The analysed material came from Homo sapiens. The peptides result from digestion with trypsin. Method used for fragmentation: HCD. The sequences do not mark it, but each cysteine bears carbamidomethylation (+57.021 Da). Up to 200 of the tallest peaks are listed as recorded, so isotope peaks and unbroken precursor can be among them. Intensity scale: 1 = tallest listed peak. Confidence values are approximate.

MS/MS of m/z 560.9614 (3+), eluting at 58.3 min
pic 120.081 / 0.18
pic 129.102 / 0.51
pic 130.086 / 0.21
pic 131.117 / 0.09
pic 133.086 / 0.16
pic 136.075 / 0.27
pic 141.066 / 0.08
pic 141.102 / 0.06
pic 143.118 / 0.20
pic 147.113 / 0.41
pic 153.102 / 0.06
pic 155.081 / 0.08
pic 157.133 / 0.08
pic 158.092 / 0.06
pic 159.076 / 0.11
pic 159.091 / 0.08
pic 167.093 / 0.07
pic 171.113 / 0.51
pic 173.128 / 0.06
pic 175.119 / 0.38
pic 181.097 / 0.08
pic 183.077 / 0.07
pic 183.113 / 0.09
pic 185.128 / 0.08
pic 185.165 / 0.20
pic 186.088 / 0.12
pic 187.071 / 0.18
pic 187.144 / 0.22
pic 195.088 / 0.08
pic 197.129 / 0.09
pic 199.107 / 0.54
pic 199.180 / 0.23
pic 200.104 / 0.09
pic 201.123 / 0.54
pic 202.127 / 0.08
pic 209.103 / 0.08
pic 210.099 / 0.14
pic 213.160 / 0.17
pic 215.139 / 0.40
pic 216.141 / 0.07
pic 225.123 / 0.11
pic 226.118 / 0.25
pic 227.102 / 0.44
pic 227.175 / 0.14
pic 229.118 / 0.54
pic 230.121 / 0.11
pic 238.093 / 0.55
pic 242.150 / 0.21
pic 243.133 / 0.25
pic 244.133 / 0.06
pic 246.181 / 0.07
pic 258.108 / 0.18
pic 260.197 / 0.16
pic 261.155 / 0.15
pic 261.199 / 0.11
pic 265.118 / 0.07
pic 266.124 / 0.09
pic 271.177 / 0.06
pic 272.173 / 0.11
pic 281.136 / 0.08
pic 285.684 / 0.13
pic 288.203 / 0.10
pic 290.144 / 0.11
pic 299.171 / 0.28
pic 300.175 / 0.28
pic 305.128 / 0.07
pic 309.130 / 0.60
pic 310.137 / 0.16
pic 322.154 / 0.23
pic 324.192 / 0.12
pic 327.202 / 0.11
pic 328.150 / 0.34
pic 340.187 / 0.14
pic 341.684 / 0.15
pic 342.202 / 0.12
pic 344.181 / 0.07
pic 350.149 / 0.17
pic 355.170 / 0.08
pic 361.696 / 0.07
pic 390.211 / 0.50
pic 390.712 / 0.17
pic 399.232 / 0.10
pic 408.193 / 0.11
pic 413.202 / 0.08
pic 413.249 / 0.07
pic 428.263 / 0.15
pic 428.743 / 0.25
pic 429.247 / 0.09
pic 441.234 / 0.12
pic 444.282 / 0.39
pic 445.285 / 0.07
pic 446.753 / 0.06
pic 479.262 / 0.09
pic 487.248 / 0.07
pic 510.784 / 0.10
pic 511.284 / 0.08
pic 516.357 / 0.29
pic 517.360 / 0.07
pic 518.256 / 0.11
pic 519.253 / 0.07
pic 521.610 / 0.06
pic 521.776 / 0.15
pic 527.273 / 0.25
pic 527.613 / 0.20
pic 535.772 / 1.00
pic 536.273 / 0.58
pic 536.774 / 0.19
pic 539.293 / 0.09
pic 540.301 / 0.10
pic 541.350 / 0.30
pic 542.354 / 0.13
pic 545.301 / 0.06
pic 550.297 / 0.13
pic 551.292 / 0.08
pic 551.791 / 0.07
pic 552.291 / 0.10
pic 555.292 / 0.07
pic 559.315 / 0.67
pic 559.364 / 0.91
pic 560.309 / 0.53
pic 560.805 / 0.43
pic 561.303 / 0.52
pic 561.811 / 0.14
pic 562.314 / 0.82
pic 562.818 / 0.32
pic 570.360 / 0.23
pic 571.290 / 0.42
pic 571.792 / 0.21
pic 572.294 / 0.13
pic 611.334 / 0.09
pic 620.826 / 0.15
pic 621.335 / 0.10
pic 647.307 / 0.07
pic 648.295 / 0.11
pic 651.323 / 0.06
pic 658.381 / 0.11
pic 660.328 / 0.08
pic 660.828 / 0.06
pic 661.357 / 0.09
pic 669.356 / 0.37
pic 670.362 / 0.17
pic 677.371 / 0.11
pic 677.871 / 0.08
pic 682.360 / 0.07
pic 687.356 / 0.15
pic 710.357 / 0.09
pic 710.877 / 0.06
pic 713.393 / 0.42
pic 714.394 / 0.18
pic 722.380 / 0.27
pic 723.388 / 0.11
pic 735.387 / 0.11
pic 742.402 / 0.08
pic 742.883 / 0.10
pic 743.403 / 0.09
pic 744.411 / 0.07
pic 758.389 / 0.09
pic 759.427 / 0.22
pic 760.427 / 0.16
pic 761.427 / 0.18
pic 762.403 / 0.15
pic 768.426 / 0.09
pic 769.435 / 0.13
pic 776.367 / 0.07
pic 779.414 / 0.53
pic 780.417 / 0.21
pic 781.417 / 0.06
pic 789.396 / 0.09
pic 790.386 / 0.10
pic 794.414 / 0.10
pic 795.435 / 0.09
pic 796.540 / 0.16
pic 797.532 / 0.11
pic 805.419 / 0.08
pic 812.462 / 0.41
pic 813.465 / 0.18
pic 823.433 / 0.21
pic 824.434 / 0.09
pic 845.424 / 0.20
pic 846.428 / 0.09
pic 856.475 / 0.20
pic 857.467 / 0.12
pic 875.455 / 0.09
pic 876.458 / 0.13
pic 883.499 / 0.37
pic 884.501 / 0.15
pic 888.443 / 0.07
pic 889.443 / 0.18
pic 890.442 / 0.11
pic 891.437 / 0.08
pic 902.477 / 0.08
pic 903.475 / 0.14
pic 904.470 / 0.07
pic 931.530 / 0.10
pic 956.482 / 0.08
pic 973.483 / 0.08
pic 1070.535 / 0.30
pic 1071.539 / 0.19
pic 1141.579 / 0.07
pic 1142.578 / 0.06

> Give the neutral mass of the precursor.
With 1.00728 as the proton mass, (m/z − 1.00728) × 3 = 1679.862 Da.

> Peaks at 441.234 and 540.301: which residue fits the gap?
Here the gap is 99.067, a match for valine (V) with its residue mass of 99.068.

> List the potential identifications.
TPEIVAPQSAHAAFNK
Conf.: secure, 99%

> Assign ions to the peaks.
m/z 120.081: imm. F
m/z 129.102: y1-H2O
m/z 130.086: y1-NH3
m/z 147.113: y1
m/z 171.113: a2
m/z 181.097: b2-H2O
m/z 199.107: b2
m/z 261.155: y2
m/z 324.192: int EIV-H2O
m/z 328.150: b3
m/z 340.187: int PEI
m/z 342.202: int EIV
m/z 344.181: y6++
m/z 390.211: y3-H2O
m/z 441.234: b4
m/z 479.262: y4
m/z 487.248: y9++
m/z 535.772: y10++
m/z 536.273: y10++ isotope
m/z 536.774: y10++ 2nd isotope
m/z 540.301: b5
m/z 550.297: y5
m/z 571.290: y11++
m/z 571.792: y11++ isotope
m/z 572.294: y11++ 2nd isotope
m/z 611.334: b6
m/z 620.826: y12++
m/z 677.371: y13++
m/z 677.871: y13++ isotope
m/z 687.356: y6
m/z 758.389: y7
m/z 845.424: y8
m/z 846.428: y8 isotope
m/z 973.483: y9
m/z 1070.535: y10
m/z 1071.539: y10 isotope
m/z 1141.579: y11
m/z 1142.578: y11 isotope